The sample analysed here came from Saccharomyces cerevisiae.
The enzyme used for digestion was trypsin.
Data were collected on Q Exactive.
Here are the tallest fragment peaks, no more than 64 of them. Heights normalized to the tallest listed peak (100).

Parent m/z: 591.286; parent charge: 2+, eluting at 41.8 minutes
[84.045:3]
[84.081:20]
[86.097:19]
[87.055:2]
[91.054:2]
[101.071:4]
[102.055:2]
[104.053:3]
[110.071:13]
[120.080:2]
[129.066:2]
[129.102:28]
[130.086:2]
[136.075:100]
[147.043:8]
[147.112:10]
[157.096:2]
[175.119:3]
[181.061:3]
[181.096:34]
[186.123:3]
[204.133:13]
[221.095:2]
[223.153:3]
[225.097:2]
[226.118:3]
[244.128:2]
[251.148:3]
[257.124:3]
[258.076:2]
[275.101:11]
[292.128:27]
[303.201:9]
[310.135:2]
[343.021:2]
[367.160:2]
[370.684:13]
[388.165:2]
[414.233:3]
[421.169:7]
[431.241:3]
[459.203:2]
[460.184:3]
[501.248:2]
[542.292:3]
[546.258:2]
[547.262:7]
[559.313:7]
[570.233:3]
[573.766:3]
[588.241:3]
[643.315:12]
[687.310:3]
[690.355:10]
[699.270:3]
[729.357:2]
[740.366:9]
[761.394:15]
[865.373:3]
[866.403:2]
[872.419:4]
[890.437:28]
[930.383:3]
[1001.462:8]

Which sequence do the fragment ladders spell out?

For precursor m/z 591.286 and charge 2+: neutral mass 1180.557 Da.

y ladder, read from the C-terminal end, beginning with water plus a proton (19.018):
y1 147.112: +128.094 = K
y2 204.133: +57.021 = G
y3 303.201: +99.068 = V
y5 559.313: +256.112 = tentatively Q + Q
y6 690.355: +131.042 = M
y7 761.394: +71.039 = A
y8 890.437: +129.043 = E
Mass difference, last y ion to MH+: 291.13 = a gap consistent with Q + Y

b series, N-terminal end first, starting from the mass of a proton (1.007):
b2 292.128: +291.121 = a gap consistent with Q + Y
b3 421.169: +129.041 = E

Partial sequence: <291.121>EAM<256.112>VGK.

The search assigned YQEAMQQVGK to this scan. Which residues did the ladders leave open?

The gap of 291.121 is YQ, calculated 291.122.
The gap of 256.112 is QQ, calculated 256.117.
Total: 1180.555 Da calculated, 1180.557 Da from the precursor.

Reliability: almost certain
Annotation: 84.045: imm(E-H2O), 84.081: imm(K-NH3), 101.071: imm(Q), 102.055: imm(E), 104.053: imm(M), 129.102: y1-H2O, 130.086: y1-NH3, 136.075: imm(Y), 147.112: y1, 157.096: internal-VG, 186.123: y2-H2O, 204.133: y2, 257.124: internal-QQ, 275.101: b2-NH3, 292.128: b2, 303.201: y3, 388.165: internal-MQQ, 414.233: y4-NH3, 421.169: b3, 459.203: internal-AMQQ, 460.184: internal-QEAM, 542.292: y5-NH3, 559.313: y5, 690.355: y6, 761.394: y7, 872.419: y8-H2O, 890.437: y8, 1001.462: y9-NH3